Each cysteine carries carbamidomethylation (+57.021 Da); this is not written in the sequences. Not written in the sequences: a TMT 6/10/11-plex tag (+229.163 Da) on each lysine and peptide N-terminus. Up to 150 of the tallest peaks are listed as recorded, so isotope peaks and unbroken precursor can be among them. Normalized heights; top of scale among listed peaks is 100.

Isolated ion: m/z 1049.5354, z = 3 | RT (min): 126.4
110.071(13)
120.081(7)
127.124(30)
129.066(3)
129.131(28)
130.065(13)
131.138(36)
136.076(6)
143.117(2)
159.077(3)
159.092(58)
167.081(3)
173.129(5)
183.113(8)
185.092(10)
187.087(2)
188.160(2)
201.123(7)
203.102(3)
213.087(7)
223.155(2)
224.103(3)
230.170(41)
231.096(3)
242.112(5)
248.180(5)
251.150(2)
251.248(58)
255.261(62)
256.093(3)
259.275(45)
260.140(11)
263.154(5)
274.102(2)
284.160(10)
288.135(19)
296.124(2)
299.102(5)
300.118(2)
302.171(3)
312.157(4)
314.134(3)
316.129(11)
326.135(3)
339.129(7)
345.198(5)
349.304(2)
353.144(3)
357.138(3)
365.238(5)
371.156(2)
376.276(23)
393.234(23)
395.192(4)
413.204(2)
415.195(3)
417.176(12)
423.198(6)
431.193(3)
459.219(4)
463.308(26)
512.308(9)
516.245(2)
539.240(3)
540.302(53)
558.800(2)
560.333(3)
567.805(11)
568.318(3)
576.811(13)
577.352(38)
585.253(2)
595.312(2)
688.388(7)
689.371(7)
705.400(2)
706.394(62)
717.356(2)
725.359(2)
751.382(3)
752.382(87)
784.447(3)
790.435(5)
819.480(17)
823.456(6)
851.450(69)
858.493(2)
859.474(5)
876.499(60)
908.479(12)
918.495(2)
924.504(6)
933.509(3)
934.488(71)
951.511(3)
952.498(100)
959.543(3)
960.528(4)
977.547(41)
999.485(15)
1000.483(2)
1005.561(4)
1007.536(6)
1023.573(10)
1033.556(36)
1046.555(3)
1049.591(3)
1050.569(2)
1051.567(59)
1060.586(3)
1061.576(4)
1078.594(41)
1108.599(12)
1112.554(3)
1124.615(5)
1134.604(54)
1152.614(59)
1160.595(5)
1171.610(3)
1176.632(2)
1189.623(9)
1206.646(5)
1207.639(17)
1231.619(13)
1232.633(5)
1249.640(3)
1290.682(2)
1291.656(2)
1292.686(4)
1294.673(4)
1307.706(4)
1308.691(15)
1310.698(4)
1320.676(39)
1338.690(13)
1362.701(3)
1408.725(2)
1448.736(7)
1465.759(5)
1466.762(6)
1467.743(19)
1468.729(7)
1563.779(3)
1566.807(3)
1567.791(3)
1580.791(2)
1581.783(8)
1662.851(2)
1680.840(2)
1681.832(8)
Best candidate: YFPDVTVTWEVDGTTQTTGIENSK 0.99
Modified residues: only the fixed ones; Precursor mass error: -0.6 ppm; Matched intensity: 74%; Order taken from the database: P3-D4, G13-T14
Annotated peaks: 120.081 imm. F; 127.124 tag reporter; 129.131 tag reporter; 131.138 tag reporter; 136.076 imm. Y; 159.077 internal GT; 159.092 imm. W; 173.129 internal VT-28; 183.113 internal VT-18; 185.092 internal PD-28; 201.123 internal VT; 203.102 internal TT; 213.087 internal PD; 223.155 y2-18^2; 230.170 intact tag; 256.093 internal DGT-18; 260.140 internal TW-28; 274.102 internal DGT; 284.160 internal TVT-18; 288.135 internal TW; 302.171 internal TVT; 312.157 internal PDV; 316.129 internal WE; 365.238 a1; 376.276 y1; 393.234 b1; 413.204 internal PDVT; 415.195 internal WEV; 417.176 internal TWE; 463.308 y2; 512.308 a2; 516.245 internal VTWE; 540.302 b2; 577.352 y3; 595.312 y9-17^2; 688.388 y4-18; 689.371 y4-17; 706.394 y4; 752.382 b4; 819.480 y5; 823.456 a5; 851.450 b5; 858.493 y6-18; 859.474 y6-17; 876.499 y6; 924.504 a6; 934.488 b6-18; 952.498 b6; 959.543 y7-18; 960.528 y7-17; 977.547 y7; 1023.573 a7; 1033.556 b7-18; 1051.567 b7; 1060.586 y8-18; 1061.576 y8-17; 1078.594 y8; 1124.615 a8; 1134.604 b8-18; 1152.614 b8; 1189.623 y9-17; 1206.646 y9; 1290.682 y10-17; 1307.706 y10; 1310.698 a9; 1320.676 b9-18; 1338.690 b9; 1448.736 y12-17; 1465.759 y12; 1466.762 y12 13C; 1467.743 b10; 1563.779 y13-17; 1566.807 b11; 1580.791 y13; 1662.851 y14-17; 1681.832 b12

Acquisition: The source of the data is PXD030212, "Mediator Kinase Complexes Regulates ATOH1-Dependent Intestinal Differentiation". Organism: Mus musculus. Organoids lysed in NTEN buffer with protease/phosphatase inhibitors; immunoprecipitation with MED1, MED12, ARID1A or IgG on Protein A/G Dynabeads; TMT isobaric labelling; MS2 acquisition on Orbitrap Exploris 480. Sample details: material: small intestinal organoids. Proteins were cut into peptides with trypsin. Run on Orbitrap Exploris 480.